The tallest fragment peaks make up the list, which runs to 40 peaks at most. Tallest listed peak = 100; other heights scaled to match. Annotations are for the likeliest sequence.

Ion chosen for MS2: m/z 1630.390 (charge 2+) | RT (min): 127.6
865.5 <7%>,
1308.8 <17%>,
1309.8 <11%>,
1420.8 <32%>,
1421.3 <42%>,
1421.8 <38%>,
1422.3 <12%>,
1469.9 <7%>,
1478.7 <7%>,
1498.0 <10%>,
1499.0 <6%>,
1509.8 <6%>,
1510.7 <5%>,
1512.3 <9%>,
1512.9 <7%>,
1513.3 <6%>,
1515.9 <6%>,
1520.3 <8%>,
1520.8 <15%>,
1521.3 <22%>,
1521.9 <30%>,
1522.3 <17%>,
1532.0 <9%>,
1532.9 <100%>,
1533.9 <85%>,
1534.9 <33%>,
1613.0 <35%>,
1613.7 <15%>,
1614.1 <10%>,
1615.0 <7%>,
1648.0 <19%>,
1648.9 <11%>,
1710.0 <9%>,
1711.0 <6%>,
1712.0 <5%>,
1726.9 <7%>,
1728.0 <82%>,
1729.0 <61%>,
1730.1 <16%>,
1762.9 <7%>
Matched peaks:
mz,ion
1532.9,y12
1648.0,y13
1762.9,y14
1420.8,y21++
865.5,b5
1498.0,b8
1613.0,b9
1728.0,b10
1515.9,y12-NH3
1710.0,b10-H2O
1469.9,a8
1499.0,b8 iso1
1533.9,y12 iso1
1648.9,y13 iso1
1729.0,b10 iso1
Interpretation: [iTRAQ8plex]-N[Deamidated]GFIQSLK[iTRAQ8plex]DDPSQSANLLAEAK[iTRAQ8plex]
ID confidence: 0.55
Alternatives: none

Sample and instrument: The sample derives from Mus musculus. Experimental condition: strain: Ht22; material: cells; extract: PI3K p85 immunoprecipitate; mixed channels: astrocyte conditioned media x3, cell-free media x3, blocking-peptide negative control. The proteins underwent trypsin digestion. Acquisition: CID on Orbitrap Fusion. Expect fragment mass errors of up to 0.5 m/z.